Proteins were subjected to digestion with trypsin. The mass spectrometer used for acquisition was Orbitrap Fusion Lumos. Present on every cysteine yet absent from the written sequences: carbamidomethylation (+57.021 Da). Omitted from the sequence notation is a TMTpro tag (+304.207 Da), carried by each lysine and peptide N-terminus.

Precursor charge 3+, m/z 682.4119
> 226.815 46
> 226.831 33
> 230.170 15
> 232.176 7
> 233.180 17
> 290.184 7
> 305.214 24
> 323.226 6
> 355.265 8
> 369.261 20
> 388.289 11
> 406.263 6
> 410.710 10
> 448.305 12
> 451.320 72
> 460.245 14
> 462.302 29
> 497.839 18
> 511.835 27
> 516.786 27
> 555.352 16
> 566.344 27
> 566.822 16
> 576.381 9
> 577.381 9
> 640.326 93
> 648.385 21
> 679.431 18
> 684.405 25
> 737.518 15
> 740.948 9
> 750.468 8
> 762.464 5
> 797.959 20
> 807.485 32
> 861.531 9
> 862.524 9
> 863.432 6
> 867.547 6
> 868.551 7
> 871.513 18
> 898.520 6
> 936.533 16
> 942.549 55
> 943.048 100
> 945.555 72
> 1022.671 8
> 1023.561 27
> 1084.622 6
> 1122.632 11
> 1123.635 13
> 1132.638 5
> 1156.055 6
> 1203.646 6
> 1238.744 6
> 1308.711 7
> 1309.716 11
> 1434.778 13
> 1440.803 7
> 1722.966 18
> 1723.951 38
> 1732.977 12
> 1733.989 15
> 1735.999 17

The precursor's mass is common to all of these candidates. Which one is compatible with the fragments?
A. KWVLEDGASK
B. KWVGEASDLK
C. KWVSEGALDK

Candidate C. Matched b and y fragment ions: 10 for A, 11 for B and 18 for C.

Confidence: almost certain
Peak identities:
- 451.320: y(1)+
- 566.344: y(2)+
- 679.431: y(3)+
- 750.468: y(4)+
- 807.485: y(5)+
- 936.533: y(6)+
- 1023.561: y(7)+
- 1122.632: y(8)+
- 1308.711: y(9)+
- 737.518: b(1)+
- 369.261: b(1)++
- 462.302: b(2)++
- 1022.671: b(3)+
- 511.835: b(3)++
- 555.352: b(4)++
- 1238.744: b(5)+
- 648.385: b(6)++
- 797.959: b(9)++
- 305.214: intact tag
- 1123.635: y(8)+ isotope
- 1309.716: y(9)+ isotope